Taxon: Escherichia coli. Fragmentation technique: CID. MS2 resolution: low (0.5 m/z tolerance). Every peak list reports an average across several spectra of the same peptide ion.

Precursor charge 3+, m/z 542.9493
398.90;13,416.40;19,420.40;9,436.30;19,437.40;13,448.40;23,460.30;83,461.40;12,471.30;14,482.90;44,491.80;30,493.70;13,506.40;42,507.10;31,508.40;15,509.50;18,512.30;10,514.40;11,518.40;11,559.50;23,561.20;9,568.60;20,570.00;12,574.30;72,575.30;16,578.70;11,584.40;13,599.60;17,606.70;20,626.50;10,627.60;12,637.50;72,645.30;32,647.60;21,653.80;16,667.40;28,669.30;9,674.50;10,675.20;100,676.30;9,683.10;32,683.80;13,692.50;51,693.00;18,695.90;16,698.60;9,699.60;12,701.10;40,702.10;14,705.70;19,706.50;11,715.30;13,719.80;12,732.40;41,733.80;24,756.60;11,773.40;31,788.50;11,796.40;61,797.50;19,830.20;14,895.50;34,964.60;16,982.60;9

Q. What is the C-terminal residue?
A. The residue is arginine (R).

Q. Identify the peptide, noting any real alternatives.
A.
* LLEDPVEVSANPSTR, probability 99%

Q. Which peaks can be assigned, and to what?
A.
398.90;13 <b7++>,416.40;19 <y8++>,420.40;9 <?>,436.30;19 <?>,437.40;13 <?>,448.40;23 <b8++>,460.30;83 <y4>,461.40;12 <y4 isotope>,471.30;14 <b4>,482.90;44 <b9-H2O++>,491.80;30 <b9++>,493.70;13 <?>,506.40;42 <?>,507.10;31 <?>,508.40;15 <?>,509.50;18 <?>,512.30;10 <?>,514.40;11 <?>,518.40;11 <?>,559.50;23 <?>,561.20;9 <?>,568.60;20 <?>,570.00;12 <?>,574.30;72 <y5>,575.30;16 <y5 isotope>,578.70;11 <?>,584.40;13 <b11++>,599.60;17 <?>,606.70;20 <?>,626.50;10 <?>,627.60;12 <?>,637.50;72 <?>,645.30;32 <y6>,647.60;21 <?>,653.80;16 <?>,667.40;28 <b6>,669.30;9 <?>,674.50;10 <?>,675.20;100 <?>,676.30;9 <?>,683.10;32 <?>,683.80;13 <?>,692.50;51 <?>,693.00;18 <?>,695.90;16 <?>,698.60;9 <?>,699.60;12 <?>,701.10;40 <y13++>,702.10;14 <?>,705.70;19 <?>,706.50;11 <?>,715.30;13 <?>,719.80;12 <?>,732.40;41 <y7>,733.80;24 <?>,756.60;11 <?>,773.40;31 <?>,788.50;11 <?>,796.40;61 <b7>,797.50;19 <b7 isotope>,830.20;14 <?>,895.50;34 <b8>,964.60;16 <?>,982.60;9 <b9>

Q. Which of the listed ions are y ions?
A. y4, y5, y6, y7, y8 and y13.

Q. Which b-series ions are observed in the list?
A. b4, b6, b7, b8, b9 and b11.